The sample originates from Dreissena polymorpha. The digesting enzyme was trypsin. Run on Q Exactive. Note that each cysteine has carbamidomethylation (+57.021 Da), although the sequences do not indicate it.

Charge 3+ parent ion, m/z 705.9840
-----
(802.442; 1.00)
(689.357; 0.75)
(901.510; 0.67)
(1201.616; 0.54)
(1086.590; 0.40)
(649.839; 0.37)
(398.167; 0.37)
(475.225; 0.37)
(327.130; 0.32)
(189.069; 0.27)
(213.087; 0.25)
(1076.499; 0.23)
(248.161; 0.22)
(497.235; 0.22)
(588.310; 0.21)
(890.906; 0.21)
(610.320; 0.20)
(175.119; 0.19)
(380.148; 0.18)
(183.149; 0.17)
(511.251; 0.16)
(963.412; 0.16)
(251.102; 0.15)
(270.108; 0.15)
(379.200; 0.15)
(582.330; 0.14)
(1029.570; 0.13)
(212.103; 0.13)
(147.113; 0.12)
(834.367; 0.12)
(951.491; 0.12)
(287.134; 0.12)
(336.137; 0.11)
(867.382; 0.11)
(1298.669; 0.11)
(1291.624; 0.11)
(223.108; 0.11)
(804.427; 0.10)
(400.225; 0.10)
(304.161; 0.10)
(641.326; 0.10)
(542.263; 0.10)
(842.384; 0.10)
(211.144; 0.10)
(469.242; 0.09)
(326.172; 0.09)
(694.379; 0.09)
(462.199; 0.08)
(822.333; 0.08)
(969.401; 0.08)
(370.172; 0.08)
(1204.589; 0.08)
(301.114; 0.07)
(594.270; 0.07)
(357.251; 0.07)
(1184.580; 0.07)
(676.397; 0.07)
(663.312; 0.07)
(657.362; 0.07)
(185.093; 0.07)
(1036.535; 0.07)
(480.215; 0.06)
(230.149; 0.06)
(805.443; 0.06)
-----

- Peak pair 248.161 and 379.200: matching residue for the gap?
  The interval measures 131.039 and matches methionine (M), residue mass 131.040.

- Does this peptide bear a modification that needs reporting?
  The answer is no.

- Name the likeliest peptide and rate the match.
  MGFPNDYSKLEEYYMTK 99%

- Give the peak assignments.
  y1 (147.11), b2 (189.07), y2-H2O (230.15), y2 (248.16), b3 (336.14), y3 (379.20), y4 (542.26), y14^3 (594.27), y6 (834.37), y13^2 (842.38), y14^2 (890.91), y7 (963.41), y8 (1076.50), y9 (1204.59), y10 (1291.62)